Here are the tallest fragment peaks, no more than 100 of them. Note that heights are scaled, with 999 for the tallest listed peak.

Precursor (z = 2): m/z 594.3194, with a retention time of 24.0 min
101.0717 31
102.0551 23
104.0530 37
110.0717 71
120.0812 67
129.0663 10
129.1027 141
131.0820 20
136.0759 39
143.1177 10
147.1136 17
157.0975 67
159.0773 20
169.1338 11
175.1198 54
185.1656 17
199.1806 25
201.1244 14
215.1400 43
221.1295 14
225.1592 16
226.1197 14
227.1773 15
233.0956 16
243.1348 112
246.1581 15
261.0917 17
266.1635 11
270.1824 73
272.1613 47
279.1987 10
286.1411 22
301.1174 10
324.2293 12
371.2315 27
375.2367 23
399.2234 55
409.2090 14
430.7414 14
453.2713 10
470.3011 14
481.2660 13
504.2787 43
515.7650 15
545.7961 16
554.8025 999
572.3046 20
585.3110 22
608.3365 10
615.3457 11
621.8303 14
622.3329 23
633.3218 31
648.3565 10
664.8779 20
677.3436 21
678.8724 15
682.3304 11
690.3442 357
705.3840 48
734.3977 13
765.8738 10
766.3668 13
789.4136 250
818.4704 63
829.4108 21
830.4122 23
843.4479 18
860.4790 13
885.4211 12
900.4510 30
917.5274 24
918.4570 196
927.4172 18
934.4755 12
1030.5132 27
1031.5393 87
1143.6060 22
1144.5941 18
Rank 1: GVLEVGEESLR
Match confidence: confident
Modifications: none; Calculated mass: 1186.6194 Da; Explained intensity: 38%; Bond coverage: 8 of 10; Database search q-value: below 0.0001; Species: Acididesulfobacillus acetoxydans; Order not shown by the fragments: G1-V2, S9-L10
Fragment ions:
| m/z | ion |
|---|---|
| 102.0551 | Imm-E |
| 129.1027 | a2 |
| 157.0975 | b2 |
| 175.1198 | y1 |
| 270.1824 | b3 |
| 286.1411 | int EVG |
| 375.2367 | y3 |
| 399.2234 | b4 |
| 504.2787 | y4 |
| 585.3110 | precursor-H2O^2 |
| 633.3218 | y5 |
| 690.3442 | y6 |
| 789.4136 | y7 |
| 900.4510 | y8-H2O |
| 918.4570 | y8 |
| 1031.5393 | y9 |
Likely co-fragmented peptide: SALVIGAETLSK (2+, m/z 594.85): y1 147.1136, b2 159.0773, b3 272.1613, b4 371.2315, y6 648.3565, y7 705.3840, y8 818.4704, y9 917.5274

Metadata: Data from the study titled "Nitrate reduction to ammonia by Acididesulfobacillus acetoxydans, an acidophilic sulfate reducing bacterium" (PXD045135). Taxon: Acididesulfobacillus acetoxydans. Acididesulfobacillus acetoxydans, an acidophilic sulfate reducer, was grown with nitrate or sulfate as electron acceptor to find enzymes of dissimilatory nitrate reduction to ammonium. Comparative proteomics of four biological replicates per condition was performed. Protein digestion was performed with trypsin. Data were collected with HCD fragmentation on Orbitrap Exploris 480.